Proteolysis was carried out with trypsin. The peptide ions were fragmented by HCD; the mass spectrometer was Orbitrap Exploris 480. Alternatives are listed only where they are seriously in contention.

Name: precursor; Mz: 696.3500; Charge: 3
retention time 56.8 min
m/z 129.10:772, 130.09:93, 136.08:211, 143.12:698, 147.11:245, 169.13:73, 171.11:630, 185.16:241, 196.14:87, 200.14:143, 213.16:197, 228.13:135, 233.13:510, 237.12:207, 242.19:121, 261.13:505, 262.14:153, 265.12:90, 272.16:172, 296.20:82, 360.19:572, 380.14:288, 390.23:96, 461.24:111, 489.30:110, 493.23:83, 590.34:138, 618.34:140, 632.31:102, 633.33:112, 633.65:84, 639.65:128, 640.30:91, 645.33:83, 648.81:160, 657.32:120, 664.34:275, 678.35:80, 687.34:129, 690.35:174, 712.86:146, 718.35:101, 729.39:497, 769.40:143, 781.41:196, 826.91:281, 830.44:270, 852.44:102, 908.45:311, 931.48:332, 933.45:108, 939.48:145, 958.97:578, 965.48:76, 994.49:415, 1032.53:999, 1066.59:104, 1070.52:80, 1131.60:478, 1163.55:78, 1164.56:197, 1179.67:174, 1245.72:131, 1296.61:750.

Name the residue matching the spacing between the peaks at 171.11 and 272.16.
The distance between the peaks is 101.05, which fits the residue mass of threonine (T), 101.05.

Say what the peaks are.
y1 147.11, y2 262.14, y3 390.23, y4 489.30, y5 618.34, y6 781.41, y7 852.44, y8 939.48, y9 1070.52, y11 1296.61, y11^2 648.81, y12^2 712.86, y13^2 769.40, y14^2 826.91, y15^2 908.45, y16^2 958.97, y16^3 639.65, y17^2 994.49, b2 171.11, b3 272.16, y1-H2O 129.10, y1-NH3 130.09, b6-H2O 645.33, a2 143.12, parent-H2O^3 690.35, int(TY-CO) 237.12, int(LK) 242.19, int(TY) 265.12, int(TYD) 380.14, int(TYDL) 493.23, imm. Y 136.08

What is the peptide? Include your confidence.
#1 VATYDLKPEMSAYEVKDK 0.99
Likely also present: M(+15.99)LVTTTPTIEGGR (2+), giving b2 261.13, b3 360.19, b4 461.24, y7 729.39, y8 830.44, y9 931.48, y10 1032.53, y11 1131.60